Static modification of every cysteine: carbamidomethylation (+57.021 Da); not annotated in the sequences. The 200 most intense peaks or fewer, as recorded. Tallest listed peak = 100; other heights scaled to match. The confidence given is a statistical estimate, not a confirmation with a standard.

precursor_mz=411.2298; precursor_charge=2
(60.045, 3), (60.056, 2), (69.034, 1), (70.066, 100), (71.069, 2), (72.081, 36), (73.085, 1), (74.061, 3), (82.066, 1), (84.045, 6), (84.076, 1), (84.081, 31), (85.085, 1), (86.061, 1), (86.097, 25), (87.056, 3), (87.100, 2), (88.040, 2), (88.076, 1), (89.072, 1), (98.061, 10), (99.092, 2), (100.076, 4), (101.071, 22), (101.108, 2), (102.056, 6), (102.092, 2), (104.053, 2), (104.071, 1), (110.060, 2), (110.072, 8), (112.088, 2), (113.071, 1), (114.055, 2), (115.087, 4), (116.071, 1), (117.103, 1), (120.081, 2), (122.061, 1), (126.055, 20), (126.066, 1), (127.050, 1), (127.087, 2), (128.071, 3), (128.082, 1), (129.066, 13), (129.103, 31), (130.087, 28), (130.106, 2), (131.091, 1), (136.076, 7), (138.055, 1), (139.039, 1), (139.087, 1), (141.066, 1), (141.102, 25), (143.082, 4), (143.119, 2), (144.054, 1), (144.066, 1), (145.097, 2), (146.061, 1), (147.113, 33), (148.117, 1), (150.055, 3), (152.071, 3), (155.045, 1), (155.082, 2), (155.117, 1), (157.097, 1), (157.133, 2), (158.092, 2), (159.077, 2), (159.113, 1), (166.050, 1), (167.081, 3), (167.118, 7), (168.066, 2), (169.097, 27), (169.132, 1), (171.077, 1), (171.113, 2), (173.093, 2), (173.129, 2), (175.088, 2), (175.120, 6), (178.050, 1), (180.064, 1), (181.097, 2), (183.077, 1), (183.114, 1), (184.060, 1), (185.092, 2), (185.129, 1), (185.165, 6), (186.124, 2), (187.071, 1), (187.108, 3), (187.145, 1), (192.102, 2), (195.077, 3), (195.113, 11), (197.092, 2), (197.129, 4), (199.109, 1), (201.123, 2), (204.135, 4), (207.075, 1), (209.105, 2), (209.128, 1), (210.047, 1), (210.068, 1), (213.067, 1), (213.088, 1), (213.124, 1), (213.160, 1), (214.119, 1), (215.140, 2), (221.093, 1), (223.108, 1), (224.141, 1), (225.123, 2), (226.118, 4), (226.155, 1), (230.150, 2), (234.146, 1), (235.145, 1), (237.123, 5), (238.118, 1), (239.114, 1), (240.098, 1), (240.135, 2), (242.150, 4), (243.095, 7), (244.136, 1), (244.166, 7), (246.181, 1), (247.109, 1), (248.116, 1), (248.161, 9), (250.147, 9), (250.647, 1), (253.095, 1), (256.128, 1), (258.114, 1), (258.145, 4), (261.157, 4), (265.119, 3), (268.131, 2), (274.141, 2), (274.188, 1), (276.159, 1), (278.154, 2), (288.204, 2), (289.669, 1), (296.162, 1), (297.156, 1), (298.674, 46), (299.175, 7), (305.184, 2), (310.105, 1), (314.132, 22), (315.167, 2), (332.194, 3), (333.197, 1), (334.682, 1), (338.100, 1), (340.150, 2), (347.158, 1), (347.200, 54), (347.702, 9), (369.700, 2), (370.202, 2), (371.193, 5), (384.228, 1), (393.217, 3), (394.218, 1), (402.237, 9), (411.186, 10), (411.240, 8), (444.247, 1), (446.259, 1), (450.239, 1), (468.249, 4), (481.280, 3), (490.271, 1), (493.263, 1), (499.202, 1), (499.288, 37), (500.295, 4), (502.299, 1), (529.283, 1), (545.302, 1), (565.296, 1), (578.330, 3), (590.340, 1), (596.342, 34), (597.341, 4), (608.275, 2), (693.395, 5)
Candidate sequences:
1) GAPPPPTGK, probability 99%
Matched intensity: 59%; Cleavages seen: 7 of 8; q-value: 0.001; Protein: Transmembrane protein 120 homolog (tmem-120, O76687); Residues: 372-380; Organism: Caenorhabditis elegans
Interpreted peaks:
ion	m/z
imm. P	70.066
imm. P 13C	71.069
imm. T	74.061
imm. K-NH3	84.081
imm. K-NH3 13C	85.085
a(2)	101.071
imm. K	101.108
b(2)	129.066
y(1)-H2O	129.103
y(1)-NH3	130.087
y(1)-H2O 13C	130.106
y(1)-NH3 13C	131.091
int(TG-H2O)	141.066
int(AP-CO)	141.102
y(1)	147.113
y(1) 13C	148.117
int(TG)	159.077
int(PP-CO)	167.118
int(AP)	169.097
int(PT-CO)	171.113
int(PT-H2O)	181.097
y(2)-H2O	186.124
y(2)-NH3	187.108
int(PP)	195.113
int(PT)	199.109
y(2)	204.135
b(3)	226.118
int(PTG-H2O)	238.118
y(5)²⁺	250.147
y(5)²⁺ 13C	250.647
int(PTG)	256.128
y(6)-H2O²⁺	289.669
int(PPT)	296.162
y(6)²⁺	298.674
y(6)²⁺ 13C	299.175
y(3)	305.184
y(7)²⁺	347.200
y(7)²⁺ 13C	347.702
y(4)-H2O	384.228
int(PPPT)	393.217
int(PPPT) 13C	394.218
y(4)	402.237
int(PPPTG)	450.239
y(5)-H2O	481.280
y(5)	499.288
y(5) 13C	500.295
y(6)-H2O	578.330
y(6)	596.342
y(6) 13C	597.341
y(7)	693.395

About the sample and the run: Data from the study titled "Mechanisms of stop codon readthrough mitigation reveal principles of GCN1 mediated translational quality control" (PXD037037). The study's record names Caenorhabditis elegans and Homo sapiens. The digesting enzyme was trypsin. MS instrument: Q Exactive HF | fragmentation: HCD.